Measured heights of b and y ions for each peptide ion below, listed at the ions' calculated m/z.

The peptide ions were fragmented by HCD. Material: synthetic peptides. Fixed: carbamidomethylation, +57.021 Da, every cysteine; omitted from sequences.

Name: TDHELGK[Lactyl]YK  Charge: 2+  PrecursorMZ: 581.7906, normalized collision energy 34
147.113|100% <y1>
354.141|54% <b3>
680.398|53% <y5>
567.314|30% <y4>
217.082|13% <b2>
310.176|12% <y2>
473.753|7% <y7^2>

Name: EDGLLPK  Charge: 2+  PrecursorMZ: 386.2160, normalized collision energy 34
244.166|100% <y2>
357.250|22% <y3>
147.113|22% <y1>
527.355|7% <y5>
642.382|2% <y6>
302.098|2% <b3>
470.334|1% <y4>
245.077|1% <b2>
528.266|1% <b5>
415.182|1% <b4>
235.670|1% <y4^2>

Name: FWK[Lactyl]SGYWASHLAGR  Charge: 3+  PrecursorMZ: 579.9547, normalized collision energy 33
711.390|100% <y7>
640.353|91% <y6>
897.469|82% <y8>
602.797|61% <y11^2>
303.178|47% <y3>
553.320|46% <y5>
416.262|46% <y4>
702.855|43% <y12^2>
1204.586|39% <y11>
175.119|32% <y1>
334.155|31% <b2>
1117.554|31% <y10>
449.238|28% <y8^2>
232.140|25% <y2>
559.281|24% <y10^2>
534.271|16% <b3>
277.164|16% <y5^2>
356.198|13% <y7^2>
320.680|13% <y6^2>
1060.532|12% <y9>
530.770|11% <y9^2>
795.894|3% <y13^2>
1404.702|3% <y12>

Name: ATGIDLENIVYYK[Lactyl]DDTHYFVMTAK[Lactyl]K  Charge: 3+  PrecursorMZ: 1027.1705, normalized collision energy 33
230.114|100% <b3>
458.225|88% <b5>
147.113|37% <y1>
1133.559|32% <y17^2>
700.351|28% <b7>
571.309|19% <b6>
1027.482|18% <y15^2>
343.198|15% <b4>
1311.643|13% <y20^2>
1412.688|9% <y11>
1059.554|7% <y8>
173.092|6% <b2>
1890.894|5% <y14>
260.160|4% <y4^2>
896.491|3% <y7>

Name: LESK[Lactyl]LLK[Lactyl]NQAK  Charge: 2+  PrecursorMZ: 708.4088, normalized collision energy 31
773.452|100% <y6>
886.536|89% <y7>
660.367|81% <y5>
243.134|60% <b2>
460.251|50% <y4>
1173.684|45% <y9>
147.113|37% <y1>
218.150|28% <y2>
1086.652|20% <y8>
346.208|19% <y3>
530.282|14% <b4>
587.346|11% <y9^2>
330.166|9% <b3>
543.830|6% <y8^2>
1070.609|5% <b8>
1302.726|5% <y10>
322.187|4% <b5^2>
956.566|4% <b7>
651.867|2% <y10^2>
443.771|1% <y7^2>
1198.668|1% <b9>

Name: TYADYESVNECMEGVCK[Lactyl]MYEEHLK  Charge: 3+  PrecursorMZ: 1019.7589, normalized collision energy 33
265.118|100% <b2>
949.445|47% <y7>
818.404|46% <y6>
397.256|30% <y3>
451.182|29% <b4>
655.341|29% <y5>
526.298|28% <y4>
1149.561|22% <y8>
260.197|15% <y2>
336.155|15% <b3>
147.113|10% <y1>
1465.681|9% <y11>
1172.474|7% <b10>
614.246|6% <b5>
1114.478|4% <y17^2>
1064.944|4% <y16^2>
743.288|3% <b6>
1222.516|3% <y19^2>

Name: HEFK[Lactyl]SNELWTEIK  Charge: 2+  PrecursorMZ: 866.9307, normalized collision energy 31
147.113|100% <y1>
267.109|95% <b2>
815.368|57% <b6>
260.197|41% <y2>
1057.495|30% <b8>
1466.753|26% <y11>
614.293|26% <b4>
944.411|22% <b7>
472.709|18% <b7^2>
1595.795|16% <y12>
1119.568|16% <y9>
676.366|14% <y5>
1319.684|14% <y10>
490.287|14% <y4>
789.451|13% <y6>
414.177|12% <b3>
389.239|8% <y3>
408.188|7% <b6^2>
701.325|5% <b5>
622.291|3% <b9^2>
1243.574|3% <b9>
1586.749|2% <b12>
918.493|2% <y7>
1032.536|1% <y8>
1344.622|1% <b10>

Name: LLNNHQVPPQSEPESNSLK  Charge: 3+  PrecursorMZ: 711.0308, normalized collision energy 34
147.113|100% <y1>
819.447|21% <b7>
774.399|21% <y7>
260.197|16% <y2>
720.379|16% <b6>
992.990|16% <b18^2>
990.474|13% <y9>
656.823|12% <y12^2>
227.175|8% <b2>
347.229|6% <y3>
341.218|5% <b3>
1215.585|5% <y11>
387.703|4% <y7^2>

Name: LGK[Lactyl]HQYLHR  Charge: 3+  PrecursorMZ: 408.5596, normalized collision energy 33
175.119|100% <y1>
716.384|73% <y5>
588.325|62% <y4>
427.225|49% <y6^2>
853.443|44% <y6>
312.178|39% <y2>
425.262|38% <y3>
555.794|22% <y8^2>
527.283|7% <y7^2>
171.113|7% <b2>
371.229|6% <b3>
508.288|6% <b4>
799.410|5% <b6>
156.593|3% <y2^2>

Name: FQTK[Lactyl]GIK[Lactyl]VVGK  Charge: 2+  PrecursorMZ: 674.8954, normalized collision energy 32
276.134|100% <b2>
772.493|81% <y7>
204.134|70% <y2>
1073.656|48% <y9>
303.203|47% <y3>
147.113|34% <y1>
402.271|27% <y4>
602.387|17% <y5>
972.609|17% <y8>
377.182|14% <b3>
537.332|10% <y9^2>
634.320|7% <b5>
747.404|5% <b6>
715.471|4% <y6>
1046.588|4% <b8>
486.808|3% <y8^2>
374.205|2% <b6^2>
577.298|1% <b4>
1145.656|1% <b9>
474.263|1% <b7^2>

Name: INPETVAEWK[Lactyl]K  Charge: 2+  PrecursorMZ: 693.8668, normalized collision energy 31
228.134|100% <b2>
147.113|95% <y1>
933.504|94% <y7>
1159.599|74% <y9>
533.308|71% <y3>
580.303|66% <y9^2>
733.388|48% <y5>
832.456|44% <y6>
1062.547|42% <y8>
347.229|42% <y2>
662.351|27% <y4>
454.230|16% <b4>
620.814|14% <b10^2>
555.277|14% <b5>
325.187|10% <b3>

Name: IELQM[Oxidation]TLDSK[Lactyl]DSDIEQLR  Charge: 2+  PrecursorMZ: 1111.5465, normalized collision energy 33
1377.649|100% <y11>
175.119|92% <y1>
243.134|78% <b2>
975.474|61% <y8>
1262.622|53% <y10>
860.447|43% <y7>
845.444|32% <b7>
1490.733|30% <y12>
545.304|29% <y4>
1591.781|28% <y13>
658.388|24% <y5>
416.262|20% <y3>

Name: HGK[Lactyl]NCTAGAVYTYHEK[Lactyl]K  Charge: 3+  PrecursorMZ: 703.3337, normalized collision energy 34
385.666|100% <b6^2>
1040.505|89% <y7>
877.441|59% <y6>
613.330|50% <y4>
1267.632|35% <y10>
509.247|34% <b4>
776.394|28% <y5>
347.229|26% <y2>
1139.573|20% <y8>
147.113|19% <y1>
476.271|18% <y3>
898.384|17% <b8>
520.756|16% <y7^2>
255.127|13% <b4^2>
307.169|12% <y4^2>
395.204|10% <b3>
1338.669|10% <y11>
195.088|10% <b2>
1210.610|9% <y9>
439.224|7% <y6^2>